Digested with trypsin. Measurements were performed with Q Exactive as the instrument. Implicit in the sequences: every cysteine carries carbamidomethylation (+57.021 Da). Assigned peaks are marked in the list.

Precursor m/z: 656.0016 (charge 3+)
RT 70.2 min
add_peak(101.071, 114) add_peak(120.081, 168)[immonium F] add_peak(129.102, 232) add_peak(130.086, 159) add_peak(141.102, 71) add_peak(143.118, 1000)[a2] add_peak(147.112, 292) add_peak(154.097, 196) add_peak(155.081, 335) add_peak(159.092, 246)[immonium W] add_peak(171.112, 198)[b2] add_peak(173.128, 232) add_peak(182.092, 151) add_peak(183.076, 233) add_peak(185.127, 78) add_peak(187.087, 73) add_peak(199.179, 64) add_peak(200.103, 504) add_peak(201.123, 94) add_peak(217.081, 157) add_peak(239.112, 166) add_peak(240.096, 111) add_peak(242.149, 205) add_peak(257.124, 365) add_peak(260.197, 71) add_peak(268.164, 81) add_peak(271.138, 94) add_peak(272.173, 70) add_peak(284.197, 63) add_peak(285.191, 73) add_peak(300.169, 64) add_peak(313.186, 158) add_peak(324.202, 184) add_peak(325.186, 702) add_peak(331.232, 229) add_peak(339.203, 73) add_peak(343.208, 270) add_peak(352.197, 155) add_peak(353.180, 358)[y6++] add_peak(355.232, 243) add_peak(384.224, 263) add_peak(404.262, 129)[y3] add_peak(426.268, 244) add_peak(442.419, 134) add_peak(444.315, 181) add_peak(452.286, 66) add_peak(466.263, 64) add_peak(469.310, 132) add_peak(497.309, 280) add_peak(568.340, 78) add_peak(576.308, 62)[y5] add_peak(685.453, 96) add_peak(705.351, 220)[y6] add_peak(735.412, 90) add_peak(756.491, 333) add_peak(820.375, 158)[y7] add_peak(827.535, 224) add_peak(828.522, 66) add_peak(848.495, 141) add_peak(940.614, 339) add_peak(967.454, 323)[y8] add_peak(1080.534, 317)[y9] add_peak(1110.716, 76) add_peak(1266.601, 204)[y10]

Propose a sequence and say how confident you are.
AVSLSELWLFDEGDKTR (98%)
Further peaks fit a co-eluting peptide: QAGILAAAGLIALK/2 at m/z 655.41, with y1 at 147.11; b2 at 200.10; b3 at 257.12; y2 at 260.20; y3 at 331.23; y4 at 444.32; y8 at 756.49; y9 at 827.54; y10 at 940.61; y12 at 1110.72